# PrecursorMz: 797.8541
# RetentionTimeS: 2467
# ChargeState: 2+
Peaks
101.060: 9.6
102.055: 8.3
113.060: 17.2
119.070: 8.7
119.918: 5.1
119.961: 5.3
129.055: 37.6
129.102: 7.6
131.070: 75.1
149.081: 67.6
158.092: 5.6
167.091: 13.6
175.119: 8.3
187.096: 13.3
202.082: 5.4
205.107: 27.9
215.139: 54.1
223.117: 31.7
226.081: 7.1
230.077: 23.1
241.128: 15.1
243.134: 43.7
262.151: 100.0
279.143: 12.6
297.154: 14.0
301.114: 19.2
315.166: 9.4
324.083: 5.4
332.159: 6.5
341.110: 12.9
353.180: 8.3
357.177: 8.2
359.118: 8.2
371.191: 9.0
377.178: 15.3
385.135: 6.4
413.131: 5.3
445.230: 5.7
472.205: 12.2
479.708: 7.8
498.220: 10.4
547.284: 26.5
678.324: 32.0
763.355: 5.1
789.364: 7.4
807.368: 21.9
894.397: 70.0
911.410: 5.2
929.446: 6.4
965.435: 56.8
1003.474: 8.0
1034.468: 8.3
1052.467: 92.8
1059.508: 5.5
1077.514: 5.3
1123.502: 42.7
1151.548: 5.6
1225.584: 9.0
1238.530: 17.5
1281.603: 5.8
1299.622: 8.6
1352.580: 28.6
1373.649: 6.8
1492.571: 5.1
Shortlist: {"LENDASASEMGLDSR": 0.99}
Formula: C62H103N19O28S; Mass error: -0.3 ppm; Bond coverage: 12 of 14; Neutral mass: 1593.694 Da
Peaks accounted for: 262.151 (y2) | 1052.467 (y10) | 894.397 (y8) | 965.435 (y9) | 215.139 (a2) | 243.134 (b2) | 1123.502 (y11) | 678.324 (y6) | 1352.580 (y13) | 547.284 (y5) | 230.077 (internal ND) | 807.368 (y7) | 301.114 (internal NDA) | 1238.530 (y12) | 377.178 (y3) | 341.110 (internal END-H2O) | 472.205 (b4) | 102.055 (imm E) | 175.119 (y1) | 359.118 (internal END) | 357.177 (b3) | 158.092 (y1-NH3) | 202.082 (internal ND-CO)

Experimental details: Organism(s): Homo sapiens. The sample: extract: RIME chromatin immunoprecipitation. Protein digestion was performed with trypsin. Setup: Q Exactive, HCD.